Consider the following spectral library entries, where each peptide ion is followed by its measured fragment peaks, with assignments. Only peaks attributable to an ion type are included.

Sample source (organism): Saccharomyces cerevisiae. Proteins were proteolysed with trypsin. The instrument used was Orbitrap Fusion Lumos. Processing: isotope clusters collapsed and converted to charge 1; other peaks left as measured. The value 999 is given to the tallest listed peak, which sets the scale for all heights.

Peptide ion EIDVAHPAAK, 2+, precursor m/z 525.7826
215.139=999 a2+
225.123=161 b2-H2O+
235.119=77 int. HP
243.134=80 b2+
289.189=63 y3+
340.151=191 b3-H2O+
347.206=134 y7++
358.162=102 b3+
386.241=794 y4+
404.721=81 y8++
423.198=80 int. DVAH
439.219=89 b4-H2O+
516.779=375 precursor-H2O++
523.301=93 y5+
594.337=474 y6+
647.318=179 b6-H2O+
693.407=190 y7+
808.433=852 y8+
886.442=73 b9-H2O+
Certainty: 99%

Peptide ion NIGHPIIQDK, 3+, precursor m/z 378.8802
200.140=206 a2+
262.140=108 y2+
372.189=121 y3-H2O+
373.175=286 y3-NH3+
390.199=133 y3+
452.287=56 int. PIIQ
503.283=279 y4+
567.314=76 int. PIIQD
616.367=105 y5+
713.419=999 y6+
907.501=120 y8+
Certainty: 99%

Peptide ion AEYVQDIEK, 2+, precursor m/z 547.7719
201.087=358 b2+
258.145=97 y2-H2O+
276.155=94 y2+
343.161=66 int. VQD
364.150=174 b3+
389.240=116 y3+
447.733=55 y7++
504.267=186 y4+
506.224=143 int. YVQD
614.315=102 y5-H2O+
615.299=183 y5-NH3+
632.326=505 y5+
731.394=488 y6+
894.457=999 y7+
Certainty: 99%